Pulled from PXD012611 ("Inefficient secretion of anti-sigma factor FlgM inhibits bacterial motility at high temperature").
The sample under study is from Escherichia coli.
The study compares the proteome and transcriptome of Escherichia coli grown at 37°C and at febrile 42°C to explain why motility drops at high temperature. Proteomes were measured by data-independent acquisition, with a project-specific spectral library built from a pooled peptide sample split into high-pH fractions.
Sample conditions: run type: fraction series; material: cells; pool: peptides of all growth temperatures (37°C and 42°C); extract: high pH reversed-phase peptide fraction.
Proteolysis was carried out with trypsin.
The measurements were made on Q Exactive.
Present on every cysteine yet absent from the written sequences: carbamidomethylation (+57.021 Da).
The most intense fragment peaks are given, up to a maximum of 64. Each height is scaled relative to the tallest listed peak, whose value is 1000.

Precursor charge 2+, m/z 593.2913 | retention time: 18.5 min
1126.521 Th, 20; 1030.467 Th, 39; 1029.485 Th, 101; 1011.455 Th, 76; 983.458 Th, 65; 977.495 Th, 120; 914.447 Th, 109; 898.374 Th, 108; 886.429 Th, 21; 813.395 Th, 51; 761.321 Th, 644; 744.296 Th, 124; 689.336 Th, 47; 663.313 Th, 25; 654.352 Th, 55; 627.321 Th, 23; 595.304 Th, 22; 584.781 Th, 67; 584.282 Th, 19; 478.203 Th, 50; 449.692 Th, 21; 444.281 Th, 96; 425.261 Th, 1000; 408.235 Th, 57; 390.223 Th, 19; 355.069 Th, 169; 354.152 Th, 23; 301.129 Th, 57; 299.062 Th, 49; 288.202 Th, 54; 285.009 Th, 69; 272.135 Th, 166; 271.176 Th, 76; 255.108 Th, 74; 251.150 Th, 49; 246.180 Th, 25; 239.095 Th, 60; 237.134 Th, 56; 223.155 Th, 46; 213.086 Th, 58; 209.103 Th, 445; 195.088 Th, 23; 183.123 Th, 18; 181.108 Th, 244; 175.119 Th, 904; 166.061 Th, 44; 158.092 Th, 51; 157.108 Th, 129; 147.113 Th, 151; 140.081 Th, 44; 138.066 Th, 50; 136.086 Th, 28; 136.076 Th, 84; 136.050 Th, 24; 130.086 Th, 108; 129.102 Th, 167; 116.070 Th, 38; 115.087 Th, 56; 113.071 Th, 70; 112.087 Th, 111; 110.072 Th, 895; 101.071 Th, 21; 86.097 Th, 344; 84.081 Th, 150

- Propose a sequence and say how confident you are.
  RDTWSDHIR [secure]

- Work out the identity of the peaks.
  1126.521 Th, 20 ?; 1030.467 Th, 39 ?; 1029.485 Th, 101 ?; 1011.455 Th, 76 b8; 983.458 Th, 65 ?; 977.495 Th, 120 ?; 914.447 Th, 109 y7; 898.374 Th, 108 b7; 886.429 Th, 21 ?; 813.395 Th, 51 y6; 761.321 Th, 644 b6; 744.296 Th, 124 b6-NH3; 689.336 Th, 47 ?; 663.313 Th, 25 ?; 654.352 Th, 55 ?; 627.321 Th, 23 y5; 595.304 Th, 22 ?; 584.781 Th, 67 precursor-NH3++; 584.282 Th, 19 precursor-H2O++; 478.203 Th, 50 ?; 449.692 Th, 21 b7++; 444.281 Th, 96 ?; 425.261 Th, 1000 y3; 408.235 Th, 57 y3-NH3; 390.223 Th, 19 ?; 355.069 Th, 169 ?; 354.152 Th, 23 ?; 301.129 Th, 57 ?; 299.062 Th, 49 ?; 288.202 Th, 54 y2; 285.009 Th, 69 ?; 272.135 Th, 166 b2; 271.176 Th, 76 y2-NH3; 255.108 Th, 74 b2-NH3; 251.150 Th, 49 internal HI; 246.180 Th, 25 ?; 239.095 Th, 60 ?; 237.134 Th, 56 ?; 223.155 Th, 46 internal HI-CO; 213.086 Th, 58 ?; 209.103 Th, 445 ?; 195.088 Th, 23 ?; 183.123 Th, 18 ?; 181.108 Th, 244 ?; 175.119 Th, 904 y1; 166.061 Th, 44 ?; 158.092 Th, 51 y1-NH3; 157.108 Th, 129 y1-H2O; 147.113 Th, 151 ?; 140.081 Th, 44 ?; 138.066 Th, 50 ?; 136.086 Th, 28 ?; 136.076 Th, 84 ?; 136.050 Th, 24 ?; 130.086 Th, 108 ?; 129.102 Th, 167 ?; 116.070 Th, 38 ?; 115.087 Th, 56 ?; 113.071 Th, 70 ?; 112.087 Th, 111 R-NH3 immonium; 110.072 Th, 895 H immonium; 101.071 Th, 21 ?; 86.097 Th, 344 L/I immonium; 84.081 Th, 150 ?

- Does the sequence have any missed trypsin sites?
  Missed sites: 1, after R1.

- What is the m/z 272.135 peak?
  m/z 272.135 is labelled b2, which refers to the first 2 residues (RD), charge 1+.

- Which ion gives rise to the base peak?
  At m/z 425.261 the ion is y3, which denotes the last 3 residues (HIR), charge 1+.

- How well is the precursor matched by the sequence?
  Taking 593.2916 as the calculated m/z, the error equals -0.5 ppm.